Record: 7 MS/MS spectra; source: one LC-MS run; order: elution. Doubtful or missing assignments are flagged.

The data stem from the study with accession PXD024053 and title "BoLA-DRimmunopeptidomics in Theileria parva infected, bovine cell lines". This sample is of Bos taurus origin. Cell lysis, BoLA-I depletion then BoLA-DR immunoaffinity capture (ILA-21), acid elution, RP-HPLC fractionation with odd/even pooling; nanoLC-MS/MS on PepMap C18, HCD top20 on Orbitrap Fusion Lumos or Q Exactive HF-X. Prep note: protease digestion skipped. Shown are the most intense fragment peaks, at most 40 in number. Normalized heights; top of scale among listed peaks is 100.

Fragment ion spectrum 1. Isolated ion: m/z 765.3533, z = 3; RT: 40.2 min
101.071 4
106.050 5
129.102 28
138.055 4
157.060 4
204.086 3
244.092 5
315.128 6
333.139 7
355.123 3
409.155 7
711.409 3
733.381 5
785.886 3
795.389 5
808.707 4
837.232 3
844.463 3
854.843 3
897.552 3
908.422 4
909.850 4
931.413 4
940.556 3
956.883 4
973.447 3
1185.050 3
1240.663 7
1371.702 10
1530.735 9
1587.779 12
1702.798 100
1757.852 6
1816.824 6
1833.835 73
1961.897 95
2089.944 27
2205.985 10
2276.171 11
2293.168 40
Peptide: [Acetyl]-SDRKAVIKNADMSEDMQQDA (0.90)
Modified residues: acetylation on the N-terminus; Precursor mass error: +2.9 ppm; Protein match: Dynein light chain 2, cytoplasmic (DYNLL2, Q3MHR3); Location: 2-21; Measured neutral mass: 2293.038 Da; Order not fixed by the main ion series: S1-K8, N9-D11, S13-E14, D19-A20
Ion assignments: b15 1702.798; b17 1961.897; b16 1833.835; b18 2089.944; b14 1587.779; b12 1371.702; y3 333.139; b11 1240.663; b16-NH3 1816.824; y3-H2O 315.128; int QD 244.092; Imm-Q 101.071; b16-H2O++ 908.422; b8 940.556; b14-NH3++ 785.886

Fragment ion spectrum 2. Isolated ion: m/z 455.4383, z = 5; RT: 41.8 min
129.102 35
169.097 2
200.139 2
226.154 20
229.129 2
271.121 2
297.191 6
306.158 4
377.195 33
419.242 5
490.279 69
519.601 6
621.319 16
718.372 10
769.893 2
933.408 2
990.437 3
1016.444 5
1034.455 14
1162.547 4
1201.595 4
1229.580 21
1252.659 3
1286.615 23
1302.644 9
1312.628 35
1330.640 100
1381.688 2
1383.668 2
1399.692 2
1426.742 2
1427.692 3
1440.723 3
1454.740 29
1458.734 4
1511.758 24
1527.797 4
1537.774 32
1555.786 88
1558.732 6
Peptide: PKPAKPMSQMRMATPMLMRA (0.90)
Modified residues: none; Precursor mass error: +2.3 ppm; Measured neutral mass: 2272.155 Da; Order not fixed by the main ion series: P1-K2, P3-R11, M12-A13, M18-A20
Ion assignments: b14 1555.786; y4 490.279; y3 377.195; b14-H2O 1537.774; b13 1454.740; b2 226.154; y5 621.319; y6 718.372; int KPA 297.191; a14 1527.797; b11 1252.659; a13 1426.742; y2-NH3 229.129; int AK 200.139; int PA 169.097

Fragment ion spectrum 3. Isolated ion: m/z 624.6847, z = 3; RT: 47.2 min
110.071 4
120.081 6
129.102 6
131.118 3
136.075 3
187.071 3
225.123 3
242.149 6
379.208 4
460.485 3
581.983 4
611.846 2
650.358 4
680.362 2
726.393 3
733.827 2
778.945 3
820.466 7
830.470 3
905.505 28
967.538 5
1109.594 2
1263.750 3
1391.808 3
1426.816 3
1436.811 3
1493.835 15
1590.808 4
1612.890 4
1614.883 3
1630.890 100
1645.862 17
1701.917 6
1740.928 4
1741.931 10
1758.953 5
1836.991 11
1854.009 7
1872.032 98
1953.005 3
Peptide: LQHGTILGFPKAKIYEG (0.99)
Modified residues: none; Precursor mass error: +0.9 ppm; Protein match: Glutamate dehydrogenase 1, mitochondrial (GLUD1, P00366); Location: 353-369; Measured neutral mass: 1871.032 Da; Order not fixed by the main ion series: T5-I6, P10-K11, A12-K13, I14-G17
Ion assignments: y15 1630.890; prec 1872.032; y8 905.505; y14 1493.835; y16-NH3 1741.931; b8 820.466; Imm-F 120.081; b2 242.149; y16 1758.953; b9 967.538; y15-H2O 1612.890; y16-H2O 1740.928; b3 379.208; Imm-H 110.071; b6 650.358; y13 1436.811; y2-H2O 187.071; b13 1391.808; Imm-Y 136.075; b2-NH3 225.123; y6 680.362; y11++ 611.846; y10 1109.594

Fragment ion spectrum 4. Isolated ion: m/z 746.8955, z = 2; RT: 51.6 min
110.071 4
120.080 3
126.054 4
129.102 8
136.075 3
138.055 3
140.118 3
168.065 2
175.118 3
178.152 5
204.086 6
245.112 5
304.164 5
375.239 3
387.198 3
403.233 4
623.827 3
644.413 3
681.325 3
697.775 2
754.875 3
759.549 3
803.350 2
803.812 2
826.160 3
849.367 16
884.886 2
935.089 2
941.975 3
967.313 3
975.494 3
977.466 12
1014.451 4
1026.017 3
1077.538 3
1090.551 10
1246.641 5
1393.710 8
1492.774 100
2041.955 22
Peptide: VFGVIKGFEEPDR (0.99)
Modified residues: none; Precursor mass error: +2.9 ppm; Protein match: Transferrin receptor protein 1 (TFRC, A0AAA9U1C1); Location: 435-447; Measured neutral mass: 1491.776 Da; Order not fixed by the main ion series: G7-E10, P11-D12
Ion assignments: prec 1492.774; y7 849.367; y8 977.466; y9 1090.551; y12 1393.710; y11 1246.641; b3 304.164; b4 403.233; a4 375.239; y3 387.198; b6 644.413; Imm-F 120.080; y1 175.118; y11++ 623.827

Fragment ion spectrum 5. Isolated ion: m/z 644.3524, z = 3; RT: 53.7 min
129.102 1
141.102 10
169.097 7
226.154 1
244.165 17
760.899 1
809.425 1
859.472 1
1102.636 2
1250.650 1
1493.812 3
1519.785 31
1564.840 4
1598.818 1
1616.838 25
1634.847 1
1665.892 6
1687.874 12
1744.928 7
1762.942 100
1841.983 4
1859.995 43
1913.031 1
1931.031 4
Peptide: APPTAYIDFARQKLDPK (0.90)
Modified residues: none; Precursor mass error: +2.1 ppm; Protein match: Triosephosphate isomerase (TPI1, Q5E956); Location: 43-59; Measured neutral mass: 1930.035 Da; Order not fixed by the main ion series: Y6-D8, F9-D15, P16-K17
Ion assignments: y15 1762.942; y16 1859.995; y2 244.165; b15 1687.874; a2 141.102; b2 169.097; y15-H2O 1744.928; y14 1665.892; y16-H2O 1841.983; y13 1564.840; prec 1931.031; y12 1493.812; y9 1102.636; y2-H2O 226.154; y1-H2O 129.102

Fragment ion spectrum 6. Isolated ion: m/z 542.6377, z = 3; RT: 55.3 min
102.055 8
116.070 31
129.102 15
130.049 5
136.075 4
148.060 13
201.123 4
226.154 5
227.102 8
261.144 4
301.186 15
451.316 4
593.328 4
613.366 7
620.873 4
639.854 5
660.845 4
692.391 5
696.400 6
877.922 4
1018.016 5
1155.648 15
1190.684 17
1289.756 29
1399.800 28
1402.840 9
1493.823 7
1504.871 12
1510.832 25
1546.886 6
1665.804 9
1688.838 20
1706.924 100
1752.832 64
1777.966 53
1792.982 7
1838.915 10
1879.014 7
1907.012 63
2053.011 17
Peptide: KGNVTIKIWDIGGQP (0.30); else KGNVTIKLWDIGGQP (0.30)
Leucine and isoleucine cannot be told apart here.
Measured neutral mass: 1624.891 Da
Ion assignments (top candidate): y1 116.070; b14 1510.832; b10 1155.648; y2-NH3 227.102; b6 613.366; b14-NH3 1493.823

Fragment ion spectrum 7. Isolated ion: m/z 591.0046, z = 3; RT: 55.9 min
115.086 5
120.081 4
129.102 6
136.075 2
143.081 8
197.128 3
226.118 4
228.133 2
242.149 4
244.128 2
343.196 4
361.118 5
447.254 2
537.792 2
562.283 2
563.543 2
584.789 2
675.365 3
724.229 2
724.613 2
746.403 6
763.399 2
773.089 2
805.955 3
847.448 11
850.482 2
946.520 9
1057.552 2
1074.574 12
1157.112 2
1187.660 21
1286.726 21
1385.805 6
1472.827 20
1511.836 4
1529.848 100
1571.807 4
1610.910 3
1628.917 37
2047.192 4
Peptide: AAVGSVVLQVTALDKDKG (0.99)
Modified residues: none; Precursor mass error: +1.8 ppm; Protein match: FAT atypical cadherin 1 (FAT1, A0A3Q1M5W5); Location: 1575-1592; Measured neutral mass: 1769.992 Da; Order not fixed by the main ion series: K15-G18
Ion assignments: y15 1529.848; y16 1628.917; y12 1286.726; y11 1187.660; y14 1472.827; y10 1074.574; y8 847.448; y9 946.520; b2 143.081; y7 746.403; y13 1385.805; a2 115.086; b3 242.149; y15-H2O 1511.836; int VGSV 343.196; y16-H2O 1610.910; y16-H2O++ 805.955; y6 675.365; int DK 244.128; y4 447.254; y5 562.283; y17++ 850.482; y10-NH3 1057.552; y10++ 537.792; int QV 228.133